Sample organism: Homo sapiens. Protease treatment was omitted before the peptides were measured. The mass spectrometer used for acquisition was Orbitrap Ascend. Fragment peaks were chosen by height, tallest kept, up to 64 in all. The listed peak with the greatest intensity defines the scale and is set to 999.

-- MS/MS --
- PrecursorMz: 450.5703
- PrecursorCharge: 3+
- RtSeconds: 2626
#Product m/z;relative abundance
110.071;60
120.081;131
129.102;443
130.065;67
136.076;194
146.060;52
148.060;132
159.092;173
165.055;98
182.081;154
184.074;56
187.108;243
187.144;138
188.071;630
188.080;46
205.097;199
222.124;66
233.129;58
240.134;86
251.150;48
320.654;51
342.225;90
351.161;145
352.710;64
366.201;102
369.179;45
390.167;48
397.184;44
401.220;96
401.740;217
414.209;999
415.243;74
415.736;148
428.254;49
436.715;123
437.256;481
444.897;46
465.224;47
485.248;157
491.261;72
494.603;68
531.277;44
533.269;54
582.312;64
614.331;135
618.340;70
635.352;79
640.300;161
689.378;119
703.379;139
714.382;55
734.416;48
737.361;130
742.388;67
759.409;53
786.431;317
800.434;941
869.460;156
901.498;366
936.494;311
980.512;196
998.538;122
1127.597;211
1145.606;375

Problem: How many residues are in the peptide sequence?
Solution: The peptide is 11 residues long.

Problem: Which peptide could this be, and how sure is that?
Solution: RAADAKEKQFW (confidence 99%)

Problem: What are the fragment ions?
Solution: {"205.097": "y1", "737.361": "y5", "936.494": "y7", "414.209": "b4", "485.248": "b5", "742.388": "b7", "998.538": "b9", "1145.606": "b10", "397.184": "b4-NH3", "491.261": "b9-NH3²⁺", "1127.597": "b10-H2O", "444.897": "precursor-NH3³⁺", "533.269": "EKQF internal", "120.081": "Imm-F", "159.092": "Imm-W"}

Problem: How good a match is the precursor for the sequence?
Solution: Taking 450.5702 as the calculated m/z, the error equals +0.2 ppm.